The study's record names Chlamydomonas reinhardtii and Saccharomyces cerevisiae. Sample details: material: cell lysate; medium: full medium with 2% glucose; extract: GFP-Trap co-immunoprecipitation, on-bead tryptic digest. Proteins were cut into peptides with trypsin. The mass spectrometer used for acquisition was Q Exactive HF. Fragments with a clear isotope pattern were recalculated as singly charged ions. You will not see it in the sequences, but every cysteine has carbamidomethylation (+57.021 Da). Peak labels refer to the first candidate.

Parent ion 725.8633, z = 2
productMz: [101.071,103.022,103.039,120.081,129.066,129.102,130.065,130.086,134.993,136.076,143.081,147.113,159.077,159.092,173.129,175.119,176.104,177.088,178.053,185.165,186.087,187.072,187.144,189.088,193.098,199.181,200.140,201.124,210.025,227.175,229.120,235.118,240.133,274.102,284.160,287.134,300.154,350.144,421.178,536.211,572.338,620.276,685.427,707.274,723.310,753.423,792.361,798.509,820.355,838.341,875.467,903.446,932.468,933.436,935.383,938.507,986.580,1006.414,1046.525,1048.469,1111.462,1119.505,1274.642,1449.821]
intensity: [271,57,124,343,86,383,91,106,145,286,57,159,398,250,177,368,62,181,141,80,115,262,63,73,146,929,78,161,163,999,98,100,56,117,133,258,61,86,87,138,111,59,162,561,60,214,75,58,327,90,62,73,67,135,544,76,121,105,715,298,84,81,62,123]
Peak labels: 177.088 y2 +AS; 1111.462 y11; 227.175 b2 +II; 875.467 b8; 932.468 b9 +G; 1046.525 b10 +N; 1274.642 b12 +ID; 159.077 y2-H2O; 274.102 y3-H2O; 199.181 a2; 300.154 int IDA; 350.144 int PHD; 536.211 int PHDAD
Peptide matches:
1. IIIPHDADGNIDAS (75%)
Precursor neutral mass: 1449.712 Da